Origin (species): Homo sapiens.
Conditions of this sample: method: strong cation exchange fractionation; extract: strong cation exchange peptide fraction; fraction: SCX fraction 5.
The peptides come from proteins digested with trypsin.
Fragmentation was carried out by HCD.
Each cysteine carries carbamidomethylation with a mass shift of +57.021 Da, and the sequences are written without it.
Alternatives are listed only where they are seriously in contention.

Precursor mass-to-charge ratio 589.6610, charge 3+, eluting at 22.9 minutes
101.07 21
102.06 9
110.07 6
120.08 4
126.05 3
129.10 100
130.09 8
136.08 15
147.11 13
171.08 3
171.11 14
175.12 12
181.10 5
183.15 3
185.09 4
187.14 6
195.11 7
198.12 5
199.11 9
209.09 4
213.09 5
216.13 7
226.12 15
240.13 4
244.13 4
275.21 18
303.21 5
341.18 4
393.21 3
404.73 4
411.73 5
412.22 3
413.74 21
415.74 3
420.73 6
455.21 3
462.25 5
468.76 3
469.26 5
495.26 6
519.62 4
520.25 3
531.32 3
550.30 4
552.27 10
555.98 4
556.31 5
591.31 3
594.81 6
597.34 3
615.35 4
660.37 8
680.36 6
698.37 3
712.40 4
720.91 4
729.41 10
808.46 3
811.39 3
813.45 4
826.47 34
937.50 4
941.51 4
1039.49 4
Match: TPQSVTAKQPPEIDKK
Chance of being right: 90%
Mods: none
Formula: C77H131N21O26
Calculated monoisotopic mass: 1765.9574 Da
Precursor mass error: +2.1 ppm
Cleavages seen: 8 of 15
What each peak is: 147.11 y1 | 275.21 y2 | 729.41 y6 | 826.47 y7 | 413.74 y7^2 | 720.91 y13^2 | 555.98 y15^3 | 199.11 b2 | 813.45 b8 | 941.51 b9 | 129.10 y1-H2O | 130.09 y1-NH3 | 808.46 y7-H2O | 404.73 y7-H2O^2 | 937.50 y8-NH3 | 468.76 y8-H2O^2 | 469.26 y8-NH3^2 | 181.10 b2-H2O | 495.26 b5-H2O | 462.25 b9-H2O^2 | 680.36 b13-H2O^2 | 171.11 a2 | 412.22 PQSV internal | 455.21 PEID internal | 552.27 PPEID internal | 101.07 imm(Q) | 102.06 imm(E) | 556.31 y15^3+i